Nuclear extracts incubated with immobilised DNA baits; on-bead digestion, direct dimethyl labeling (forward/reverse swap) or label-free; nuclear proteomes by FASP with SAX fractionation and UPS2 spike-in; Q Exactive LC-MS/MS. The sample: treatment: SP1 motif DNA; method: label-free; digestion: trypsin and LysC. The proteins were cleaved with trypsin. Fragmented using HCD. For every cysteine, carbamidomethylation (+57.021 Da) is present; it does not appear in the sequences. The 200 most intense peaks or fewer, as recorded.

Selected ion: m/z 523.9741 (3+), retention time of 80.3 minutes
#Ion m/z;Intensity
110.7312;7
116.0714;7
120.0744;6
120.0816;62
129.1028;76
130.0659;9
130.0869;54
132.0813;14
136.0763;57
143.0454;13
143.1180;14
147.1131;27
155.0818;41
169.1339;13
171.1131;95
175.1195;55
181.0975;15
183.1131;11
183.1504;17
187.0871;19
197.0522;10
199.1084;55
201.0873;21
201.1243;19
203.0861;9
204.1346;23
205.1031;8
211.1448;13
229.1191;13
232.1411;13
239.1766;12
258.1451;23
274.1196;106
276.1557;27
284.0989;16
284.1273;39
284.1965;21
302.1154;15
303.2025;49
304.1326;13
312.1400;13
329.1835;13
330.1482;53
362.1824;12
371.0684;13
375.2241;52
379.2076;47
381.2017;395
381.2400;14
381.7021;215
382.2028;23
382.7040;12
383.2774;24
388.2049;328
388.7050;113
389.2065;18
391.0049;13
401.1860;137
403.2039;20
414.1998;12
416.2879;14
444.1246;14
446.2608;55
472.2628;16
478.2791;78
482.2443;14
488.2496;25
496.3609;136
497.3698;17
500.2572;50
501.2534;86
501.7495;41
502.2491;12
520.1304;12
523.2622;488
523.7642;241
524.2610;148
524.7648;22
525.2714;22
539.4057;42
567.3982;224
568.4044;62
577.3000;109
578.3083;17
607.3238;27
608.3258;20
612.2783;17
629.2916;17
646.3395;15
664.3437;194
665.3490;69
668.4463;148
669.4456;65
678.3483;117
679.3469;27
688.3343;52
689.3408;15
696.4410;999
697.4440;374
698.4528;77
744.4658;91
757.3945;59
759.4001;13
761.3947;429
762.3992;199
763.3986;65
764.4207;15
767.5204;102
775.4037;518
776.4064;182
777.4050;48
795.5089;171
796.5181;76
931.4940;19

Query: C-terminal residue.
Lysine, i.e. K.

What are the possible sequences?
RILLAEVPTMAVEK (confidence 0.99)

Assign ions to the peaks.
696.4410 b6, 775.4037 y7, 697.4440 b6 13C, 388.2049 y7++, 567.3982 b5, 776.4064 y7 13C, 795.5089 b7, 668.4463 a6, 401.1860 internal PTMA, 496.3609 b4, 678.3483 y6, 388.7050 y7++ 13C, 577.3000 y5, 171.1131 internal AV, 698.4528 b6 13C2, 129.1028 y1-H2O, 796.5181 b7 13C, 669.4456 a6 13C, 568.4044 b5 13C, 757.3945 y7-H2O, 199.1084 internal PT, 446.2608 y4, 130.0869 y1-NH3, 330.1482 internal PTM, 375.2241 y3, 500.2572 internal PTMAV, 777.4050 y7 13C2, 539.4057 a5, 147.1131 y1, 276.1557 y2, 679.3469 y6 13C, 383.2774 b3, 258.1451 y2-H2O, 201.0873 internal AE, 403.2039 internal TMAV, 201.1243 internal EV-CO, 389.2065 y7++ 13C2, 578.3083 y5 13C, 181.0975 internal PT-H2O, 143.1180 internal AV-CO, 312.1400 internal PTM-H2O, 229.1191 internal EV, 304.1326 internal TMA, 130.0659 y2-NH3++, 203.0861 internal MA

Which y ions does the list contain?
y1, y2, y3, y4, y5, y6 and y7.